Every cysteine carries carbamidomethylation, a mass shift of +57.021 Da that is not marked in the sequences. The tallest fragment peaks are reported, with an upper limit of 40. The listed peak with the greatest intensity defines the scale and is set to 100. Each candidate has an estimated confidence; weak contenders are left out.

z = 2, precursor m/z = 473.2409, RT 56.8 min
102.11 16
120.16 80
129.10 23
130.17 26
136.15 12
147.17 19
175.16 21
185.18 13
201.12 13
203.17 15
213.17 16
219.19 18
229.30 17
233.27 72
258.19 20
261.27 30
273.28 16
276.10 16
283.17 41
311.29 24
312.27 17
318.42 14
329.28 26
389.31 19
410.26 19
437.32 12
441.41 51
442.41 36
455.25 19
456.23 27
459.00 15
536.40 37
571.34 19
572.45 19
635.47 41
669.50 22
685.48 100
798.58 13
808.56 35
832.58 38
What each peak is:
y(1) +K 147.17
y(2) +E 276.10
y(3) +L 389.31
y(4) +F 536.40
y(5) +V 635.47
y(5)²⁺ 318.42
y(6) +Y 798.58
b(2) +M[Oxidation]Y 311.29
b(3) +V 410.26
y(1)-H2O 129.10
y(1)-NH3 130.17
y(2)-H2O 258.19
a(2) 283.17
immonium Y 136.15
Ranked matches:
- M[Oxidation]YVFLEK, very strong
Mods: oxidation on M1
Monoisotopic mass: 944.4677 Da
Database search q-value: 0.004
Source protein: Large ribosomal subunit protein uL5 (rplE, Q9RXJ0)
Location: 96-102
Species: Deinococcus radiodurans

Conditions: The sample was taken from Deinococcus radiodurans R1 = ATCC 13939 = DSM 20539. Proteins were proteolysed with trypsin. Spectra were acquired by HCD fragmentation. The fragment scans are low resolution (about ±0.5 m/z).